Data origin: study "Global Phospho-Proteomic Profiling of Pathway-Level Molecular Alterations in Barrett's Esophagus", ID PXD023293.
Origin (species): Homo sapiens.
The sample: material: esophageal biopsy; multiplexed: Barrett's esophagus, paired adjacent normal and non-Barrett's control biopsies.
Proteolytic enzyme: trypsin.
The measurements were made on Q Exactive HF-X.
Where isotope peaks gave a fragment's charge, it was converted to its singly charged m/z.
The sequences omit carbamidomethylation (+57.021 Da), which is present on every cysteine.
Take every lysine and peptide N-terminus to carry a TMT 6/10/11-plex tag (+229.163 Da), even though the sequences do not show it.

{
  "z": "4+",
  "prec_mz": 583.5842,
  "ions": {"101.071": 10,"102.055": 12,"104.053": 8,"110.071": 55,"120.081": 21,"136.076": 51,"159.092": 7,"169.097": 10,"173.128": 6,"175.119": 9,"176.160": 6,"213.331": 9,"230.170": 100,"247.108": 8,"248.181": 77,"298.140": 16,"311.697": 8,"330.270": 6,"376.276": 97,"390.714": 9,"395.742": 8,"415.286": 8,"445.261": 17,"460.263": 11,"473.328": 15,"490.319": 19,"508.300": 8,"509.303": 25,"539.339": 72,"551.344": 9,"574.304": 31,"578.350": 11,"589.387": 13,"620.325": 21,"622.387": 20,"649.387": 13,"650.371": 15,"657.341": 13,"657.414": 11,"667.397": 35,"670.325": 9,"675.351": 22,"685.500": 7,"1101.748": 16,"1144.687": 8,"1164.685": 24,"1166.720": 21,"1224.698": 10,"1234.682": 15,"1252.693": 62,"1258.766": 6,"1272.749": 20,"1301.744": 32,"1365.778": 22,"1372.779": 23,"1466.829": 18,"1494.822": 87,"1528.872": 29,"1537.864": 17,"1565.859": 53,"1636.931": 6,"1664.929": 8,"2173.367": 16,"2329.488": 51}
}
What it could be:
1) TNETYGKLEAVQYK, probability 0.99
Share of listed intensity explained: 55%
Backbone bonds with an ion: 10 of 13
Source protein: Cystatin-A (CSTA, P01040)
Position in protein: 31-44
Neutral mass: 2330.308 Da
Order taken from the database: T1-N2, Y5-K7
Explained peaks: Imm-Q (101.071); Imm-E (102.055); Imm-Y (136.076); cleaved tag (230.170); y1 (376.276); GK internal (415.286); b2 (445.261); y2 (539.339); b3 (574.304); YGK internal (578.350); y3-H2O (649.387); y3-NH3 (650.371); b4-H2O (657.341); GKLE internal (657.414); y3 (667.397); b4 (675.351); a7 (1224.698); b7-H2O (1234.682); b7 (1252.693); b8 (1365.778); a9 (1466.829); b9 (1494.822); a10 (1537.864); b10 (1565.859); a11 (1636.931); b11 (1664.929)